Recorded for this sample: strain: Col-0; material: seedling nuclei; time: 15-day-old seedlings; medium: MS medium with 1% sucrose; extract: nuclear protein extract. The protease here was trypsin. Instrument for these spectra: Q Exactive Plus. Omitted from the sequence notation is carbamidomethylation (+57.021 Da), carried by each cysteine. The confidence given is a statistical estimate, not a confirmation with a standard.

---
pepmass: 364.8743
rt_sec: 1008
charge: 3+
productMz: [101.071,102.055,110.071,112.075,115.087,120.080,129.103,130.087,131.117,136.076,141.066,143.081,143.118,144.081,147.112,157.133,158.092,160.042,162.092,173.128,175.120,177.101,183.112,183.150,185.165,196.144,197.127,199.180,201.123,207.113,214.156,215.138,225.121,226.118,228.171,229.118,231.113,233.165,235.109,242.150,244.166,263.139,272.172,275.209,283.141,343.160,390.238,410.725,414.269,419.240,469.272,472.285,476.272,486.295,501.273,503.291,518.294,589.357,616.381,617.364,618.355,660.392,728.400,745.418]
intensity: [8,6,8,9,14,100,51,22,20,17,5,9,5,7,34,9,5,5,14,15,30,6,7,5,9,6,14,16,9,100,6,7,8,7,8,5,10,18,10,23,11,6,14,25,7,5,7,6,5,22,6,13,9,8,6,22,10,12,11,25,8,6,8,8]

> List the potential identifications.
SFLQVQDKK [confident, 99%]

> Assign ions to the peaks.
101.071 Q immonium; 120.080 F immonium; 129.103 y1-H2O; 130.087 y1-NH3; 147.112 y1; 207.113 a2; 214.156 internal LQ-CO; 235.109 b2; 242.150 internal LQ; 275.209 y2; 343.160 internal VQD; 390.238 y3; 501.273 y4-NH3; 503.291 y8++; 518.294 y4; 617.364 y5; 728.400 y6-NH3; 745.418 y6

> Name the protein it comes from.
PYK10-binding protein 2 (PBP2, O04313), residues 113 to 121 (not unique: other genes encoding it, 2).

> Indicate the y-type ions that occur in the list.
y1, y2, y3, y4, y5, y6 and y8.

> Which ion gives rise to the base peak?
For m/z 207.113, the assignment is a2: the first 2 residues (SF), charge 1+, minus CO.